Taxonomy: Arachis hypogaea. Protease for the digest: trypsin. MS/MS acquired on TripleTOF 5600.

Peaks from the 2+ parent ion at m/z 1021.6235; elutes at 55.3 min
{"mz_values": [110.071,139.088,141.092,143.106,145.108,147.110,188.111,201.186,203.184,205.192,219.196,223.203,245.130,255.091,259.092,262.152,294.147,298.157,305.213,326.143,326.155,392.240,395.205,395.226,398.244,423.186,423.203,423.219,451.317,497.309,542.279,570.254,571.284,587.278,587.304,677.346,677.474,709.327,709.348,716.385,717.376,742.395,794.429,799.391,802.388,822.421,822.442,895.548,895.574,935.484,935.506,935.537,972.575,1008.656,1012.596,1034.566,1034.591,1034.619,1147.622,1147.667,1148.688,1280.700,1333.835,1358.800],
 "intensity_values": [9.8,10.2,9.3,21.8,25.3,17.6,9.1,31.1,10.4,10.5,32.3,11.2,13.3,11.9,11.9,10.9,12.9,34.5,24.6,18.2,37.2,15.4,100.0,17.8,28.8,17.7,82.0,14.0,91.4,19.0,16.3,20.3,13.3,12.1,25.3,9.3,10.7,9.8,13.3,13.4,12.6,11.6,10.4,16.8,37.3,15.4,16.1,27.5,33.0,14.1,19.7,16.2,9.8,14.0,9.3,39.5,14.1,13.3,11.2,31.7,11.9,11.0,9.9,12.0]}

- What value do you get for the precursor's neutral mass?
  2041.232 Da, found by subtracting 1.00728 from the m/z and multiplying the difference by 2.

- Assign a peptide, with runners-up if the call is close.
  (itraq8)-SMGELLVLPFLSK(itraq8) (confident, 99%)

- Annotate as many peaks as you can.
  451.317  y1
895.548  y5
1008.656  y6
392.240  b1
709.348  b4
822.442  b5
935.506  b6
1034.591  b7
1147.667  b8
1012.596  precursor-H2O++
305.213  intact tag

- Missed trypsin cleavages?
  Zero missed sites.